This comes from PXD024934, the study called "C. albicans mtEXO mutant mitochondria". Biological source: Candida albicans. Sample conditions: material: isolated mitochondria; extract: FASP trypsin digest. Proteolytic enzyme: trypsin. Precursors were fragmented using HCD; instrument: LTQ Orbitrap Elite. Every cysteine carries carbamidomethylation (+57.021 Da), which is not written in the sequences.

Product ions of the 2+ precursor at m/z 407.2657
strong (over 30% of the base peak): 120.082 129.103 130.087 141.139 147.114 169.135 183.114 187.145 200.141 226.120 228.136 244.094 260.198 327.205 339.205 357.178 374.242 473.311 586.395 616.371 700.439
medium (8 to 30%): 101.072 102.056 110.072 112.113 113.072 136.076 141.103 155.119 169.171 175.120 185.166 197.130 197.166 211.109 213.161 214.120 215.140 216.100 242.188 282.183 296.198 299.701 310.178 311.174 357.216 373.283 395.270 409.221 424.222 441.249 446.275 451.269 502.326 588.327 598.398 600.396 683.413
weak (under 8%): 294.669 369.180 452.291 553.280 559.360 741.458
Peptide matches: {"LNLVNIK": 0.80, "LNIVNLK": 0.20}
Mass alone cannot separate the I and L versions.
Ion assignments, assuming the first: 129.103 -> y1-H2O, 130.087 -> y1-NH3, 147.114 -> y1, 200.141 -> a2, 211.109 -> b2-NH3, 228.136 -> b2, 242.188 -> y2-H2O, 260.198 -> y2, 327.205 -> internal NLV, 357.216 -> y3-NH3, 374.242 -> y3, 441.249 -> internal NLVN, 473.311 -> y4, 586.395 -> y5, 683.413 -> y6-NH3, 700.439 -> y6